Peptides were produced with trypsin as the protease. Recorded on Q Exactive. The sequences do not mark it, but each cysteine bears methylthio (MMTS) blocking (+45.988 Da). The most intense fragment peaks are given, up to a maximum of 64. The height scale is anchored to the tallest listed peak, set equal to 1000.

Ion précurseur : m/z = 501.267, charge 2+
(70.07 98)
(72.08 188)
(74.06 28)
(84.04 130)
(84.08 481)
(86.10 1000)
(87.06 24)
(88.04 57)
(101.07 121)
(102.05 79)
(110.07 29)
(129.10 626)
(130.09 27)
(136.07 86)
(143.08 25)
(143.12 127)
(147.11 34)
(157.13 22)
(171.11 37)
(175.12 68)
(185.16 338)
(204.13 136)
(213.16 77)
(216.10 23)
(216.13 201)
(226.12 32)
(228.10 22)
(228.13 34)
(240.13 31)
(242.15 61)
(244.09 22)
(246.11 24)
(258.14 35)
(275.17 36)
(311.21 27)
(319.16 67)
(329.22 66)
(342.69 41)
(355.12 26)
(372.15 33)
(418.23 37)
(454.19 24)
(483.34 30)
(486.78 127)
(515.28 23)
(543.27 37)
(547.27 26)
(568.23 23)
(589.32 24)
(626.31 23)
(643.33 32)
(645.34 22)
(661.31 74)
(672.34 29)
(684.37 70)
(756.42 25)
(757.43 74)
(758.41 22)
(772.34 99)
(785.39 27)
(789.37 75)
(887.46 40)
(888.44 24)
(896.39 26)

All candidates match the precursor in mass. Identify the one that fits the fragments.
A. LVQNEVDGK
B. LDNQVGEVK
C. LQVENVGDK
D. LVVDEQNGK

Answer: A, LVQNEVDGK.

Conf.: 99%
What each peak is: 86.10 immonium L/I; 129.10 y1-H2O; 84.08 immonium K-NH3; 185.16 a2; 72.08 immonium V; 204.13 y2; 84.04 immonium E-H2O; 101.07 immonium Q; 772.34 y7-NH3; 102.05 immonium E; 213.16 b2; 789.37 y7; 661.31 y6; 319.16 y3; 88.04 immonium D; 418.23 y4; 147.11 y1; 372.15 internal QNE; 130.09 y1-NH3; 547.27 y5; 888.44 y8; 87.06 immonium N